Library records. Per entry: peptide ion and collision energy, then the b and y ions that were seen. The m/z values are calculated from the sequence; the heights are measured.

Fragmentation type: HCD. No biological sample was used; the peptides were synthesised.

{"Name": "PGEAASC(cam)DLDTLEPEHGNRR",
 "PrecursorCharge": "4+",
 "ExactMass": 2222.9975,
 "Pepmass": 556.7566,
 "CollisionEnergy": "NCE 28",
 "ions": [[155.081, 32, "b2"], [175.119, 37, "y1"], [284.124, 83, "b3"], [320.175, 30, "y5++"], [355.161, 101, "b4"], [403.543, 14, "y10+++"], [426.198, 205, "b5"], [433.223, 241, "y7++"], [497.744, 213, "y8++"], [513.230, 85, "b6"], [554.286, 327, "y9++"], [571.265, 17, "y14+++"], [604.810, 542, "y10++"], [662.324, 999, "y11++"], [690.648, 43, "y18+++"], [718.866, 156, "y12++"], [768.386, 24, "y6"], [776.379, 167, "y13++"], [788.288, 350, "b8"], [856.394, 20, "y14++"], [1016.399, 28, "b10"]]}

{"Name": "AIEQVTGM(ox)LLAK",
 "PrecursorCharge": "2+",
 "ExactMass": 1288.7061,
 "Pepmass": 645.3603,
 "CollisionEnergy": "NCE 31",
 "ions": [[147.113, 485, "y1"], [185.128, 818, "b2"], [218.150, 265, "y2"], [314.171, 179, "b3"], [331.234, 98, "y3"], [375.215, 72, "y7++"], [442.230, 170, "b4"], [444.318, 65, "y4"], [541.298, 173, "b5"], [648.375, 437, "y6"], [749.423, 999, "y7"], [848.491, 526, "y8"], [976.550, 269, "y9"], [1105.592, 290, "y10"]]}

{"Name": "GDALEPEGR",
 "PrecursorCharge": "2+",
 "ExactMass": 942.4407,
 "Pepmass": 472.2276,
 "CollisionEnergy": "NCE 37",
 "ions": [[173.056, 110, "b2"], [175.119, 303, "y1"], [229.622, 52, "y4++"], [232.140, 247, "y2"], [244.093, 343, "b3"], [361.183, 43, "y3"], [458.236, 999, "y4"], [587.278, 398, "y5"], [700.362, 141, "y6"]]}

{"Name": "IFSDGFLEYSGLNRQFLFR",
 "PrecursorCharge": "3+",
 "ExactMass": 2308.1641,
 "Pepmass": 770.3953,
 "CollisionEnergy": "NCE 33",
 "ions": [[175.119, 123, "y1"], [261.160, 227, "b2"], [322.187, 20, "y2"], [348.192, 30, "b3"], [435.271, 18, "y3"], [463.219, 10, "b4"], [520.240, 20, "b5"], [575.828, 25, "y9++"], [582.340, 16, "y4"], [619.344, 47, "y10++"], [667.309, 6, "b6"], [700.875, 192, "y11++"], [710.398, 22, "y5"], [765.397, 169, "y12++"], [821.939, 276, "y13++"], [895.473, 100, "y14++"], [923.984, 502, "y15++"], [981.497, 200, "y16++"], [1025.013, 999, "y17++"], [1098.547, 301, "y18++"], [1874.907, 7, "b16"]]}

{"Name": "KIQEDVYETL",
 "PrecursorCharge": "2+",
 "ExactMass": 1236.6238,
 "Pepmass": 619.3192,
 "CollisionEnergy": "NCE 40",
 "ions": [[132.102, 685, "y1"], [233.150, 999, "y2"], [242.186, 59, "b2"], [307.661, 10, "b5++"], [362.192, 9, "y3"], [370.245, 120, "b3"], [499.287, 103, "b4"], [614.314, 352, "b5"], [713.383, 410, "b6"], [876.446, 127, "b7"], [1005.489, 35, "b8"]]}

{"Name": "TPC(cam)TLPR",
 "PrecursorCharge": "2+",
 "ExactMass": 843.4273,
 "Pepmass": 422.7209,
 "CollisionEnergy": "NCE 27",
 "ions": [[175.119, 18, "y1"], [199.108, 67, "b2"], [272.172, 82, "y2"], [323.671, 93, "y5++"], [359.138, 23, "b3"], [372.197, 999, "y6++"], [385.256, 78, "y3"], [460.186, 10, "b4"], [486.303, 253, "y4"], [573.270, 6, "b5"], [646.334, 439, "y5"], [743.387, 91, "y6"]]}

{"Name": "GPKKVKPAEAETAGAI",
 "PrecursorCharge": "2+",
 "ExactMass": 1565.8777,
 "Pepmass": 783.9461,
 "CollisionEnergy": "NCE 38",
 "ions": [[132.102, 595, "y1"], [155.081, 944, "b2"], [203.139, 391, "y2"], [260.160, 101, "y3"], [283.176, 705, "b3"], [331.198, 80, "y4"], [403.766, 68, "b8++"], [411.271, 516, "b4"], [432.245, 81, "y5"], [468.287, 226, "b9++"], [503.806, 354, "b10++"], [510.340, 999, "b5"], [568.327, 522, "b11++"], [618.851, 475, "b12++"], [638.435, 245, "b6"], [654.370, 184, "b13++"], [682.880, 400, "b14++"], [718.399, 127, "b15++"], [806.525, 87, "b8"], [929.457, 65, "y10"], [935.567, 250, "b9"], [1006.604, 221, "b10"], [1135.647, 270, "b11"], [1236.695, 91, "b12"], [1307.732, 80, "b13"]]}

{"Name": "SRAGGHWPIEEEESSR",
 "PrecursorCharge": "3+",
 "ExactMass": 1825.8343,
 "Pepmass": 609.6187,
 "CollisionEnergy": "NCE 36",
 "ions": [[158.092, 15, "b3++"], [175.119, 85, "y1"], [262.151, 15, "y2"], [283.643, 170, "b6++"], [349.183, 78, "y3"], [376.683, 179, "b7++"], [425.209, 199, "b8++"], [429.220, 84, "b5"], [478.226, 112, "y4"], [481.751, 15, "b9++"], [546.273, 17, "b10++"], [566.279, 999, "b6"], [607.268, 129, "y5"], [736.311, 216, "y6"], [752.359, 242, "b7"], [865.353, 563, "y7"], [978.437, 290, "y8"], [1075.490, 712, "y9"]]}

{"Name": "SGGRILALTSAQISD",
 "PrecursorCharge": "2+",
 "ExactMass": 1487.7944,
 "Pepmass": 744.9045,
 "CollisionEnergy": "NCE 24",
 "ions": [[134.045, 32, "y1"], [221.077, 254, "y2"], [334.161, 241, "y3"], [358.183, 15, "b4"], [384.740, 19, "b8++"], [435.264, 24, "b9++"], [462.219, 136, "y4"], [471.267, 58, "b5"], [478.780, 71, "b10++"], [514.298, 194, "b11++"], [533.257, 34, "y5"], [578.328, 999, "b12++"], [584.352, 223, "b6"], [620.289, 56, "y6"], [634.870, 746, "b13++"], [655.389, 222, "b7"], [678.386, 322, "b14++"], [721.336, 147, "y7"], [768.473, 450, "b8"], [834.420, 81, "y8"], [869.520, 287, "b9"], [905.457, 52, "y9"], [956.552, 143, "b10"], [1027.589, 299, "b11"], [1155.648, 666, "b12"], [1268.732, 96, "b13"]]}

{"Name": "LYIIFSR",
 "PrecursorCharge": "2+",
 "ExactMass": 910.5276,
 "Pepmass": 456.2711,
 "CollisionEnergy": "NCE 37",
 "ions": [[175.119, 259, "y1"], [262.151, 88, "y2"], [277.155, 373, "b2"], [390.239, 34, "b3"], [409.219, 352, "y3"], [522.303, 654, "y4"], [635.388, 999, "y5"], [798.451, 244, "y6"]]}

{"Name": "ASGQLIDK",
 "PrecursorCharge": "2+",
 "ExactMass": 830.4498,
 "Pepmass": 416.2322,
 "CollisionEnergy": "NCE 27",
 "ions": [[147.113, 118, "y1"], [159.076, 355, "b2"], [216.098, 3, "b3"], [262.140, 321, "y2"], [308.687, 15, "y5++"], [337.198, 13, "y6++"], [344.156, 33, "b4"], [375.224, 240, "y3"], [380.714, 88, "y7++"], [457.241, 33, "b5"], [488.308, 280, "y4"], [570.325, 3, "b6"], [616.366, 91, "y5"], [673.388, 999, "y6"], [685.352, 5, "b7"], [760.420, 646, "y7"]]}

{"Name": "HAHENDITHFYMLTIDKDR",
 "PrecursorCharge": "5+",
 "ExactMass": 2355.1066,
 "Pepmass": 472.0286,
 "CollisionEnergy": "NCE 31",
 "ions": [[173.585, 103, "b3++"], [175.119, 429, "y1"], [209.103, 211, "b2"], [209.624, 65, "y3++"], [238.106, 79, "b4++"], [267.138, 50, "y4++"], [273.124, 50, "b7+++"], [290.146, 206, "y2"], [295.128, 99, "b5++"], [323.680, 66, "y5++"], [346.162, 116, "b3"], [352.493, 92, "b9+++"], [352.641, 284, "b6++"], [374.203, 91, "y6++"], [401.516, 193, "b10+++"], [409.183, 117, "b7++"], [418.241, 557, "y3"], [430.745, 91, "y7++"], [455.871, 346, "b11+++"], [459.707, 64, "b8++"], [475.205, 65, "b4"], [480.243, 72, "y11+++"], [496.266, 196, "y8++"], [513.926, 47, "y12+++"], [528.236, 353, "b9++"], [533.268, 999, "y4"], [577.797, 170, "y9++"], [589.963, 55, "y14+++"], [601.771, 395, "b10++"], [646.352, 398, "y5"], [651.332, 105, "y10++"], [683.302, 616, "b11++"], [704.275, 118, "b6"], [719.861, 32, "y11++"], [747.400, 373, "y6"], [748.822, 395, "b12++"], [805.364, 69, "b13++"], [817.359, 67, "b7"], [860.484, 196, "y7"], [918.406, 94, "b8"], [991.524, 78, "y8"]]}